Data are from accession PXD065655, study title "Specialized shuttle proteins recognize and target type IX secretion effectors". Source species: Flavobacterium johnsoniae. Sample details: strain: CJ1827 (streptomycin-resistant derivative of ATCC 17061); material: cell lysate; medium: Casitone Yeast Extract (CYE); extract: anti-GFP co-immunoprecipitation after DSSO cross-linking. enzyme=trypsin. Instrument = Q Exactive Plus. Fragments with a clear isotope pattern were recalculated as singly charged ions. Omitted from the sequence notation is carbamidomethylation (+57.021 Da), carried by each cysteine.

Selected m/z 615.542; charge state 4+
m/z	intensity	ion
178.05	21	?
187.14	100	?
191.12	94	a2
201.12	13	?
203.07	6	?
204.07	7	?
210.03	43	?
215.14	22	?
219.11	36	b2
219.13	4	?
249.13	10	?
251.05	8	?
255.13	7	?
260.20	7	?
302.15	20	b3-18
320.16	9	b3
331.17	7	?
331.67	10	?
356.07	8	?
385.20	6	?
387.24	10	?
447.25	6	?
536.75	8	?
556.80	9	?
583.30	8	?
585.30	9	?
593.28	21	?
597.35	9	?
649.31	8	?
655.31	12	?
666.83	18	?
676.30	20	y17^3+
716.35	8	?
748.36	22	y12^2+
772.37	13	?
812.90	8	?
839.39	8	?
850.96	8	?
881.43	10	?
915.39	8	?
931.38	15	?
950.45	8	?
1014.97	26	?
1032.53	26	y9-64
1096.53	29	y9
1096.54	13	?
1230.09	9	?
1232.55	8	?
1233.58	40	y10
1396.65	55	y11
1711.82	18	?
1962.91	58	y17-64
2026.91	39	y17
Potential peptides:
* AFTISDNSQVYHPRPM(+15.99)YAAM(+15.99)K, 90%
Mods: oxidation on M16 and oxidation on M20
Theoretical neutral mass: 2458.1410 Da
Matched intensity: 44%
Cleavages seen: 7 of 20
Species: Flavobacterium johnsoniae
Measured neutral mass: 2458.139 Da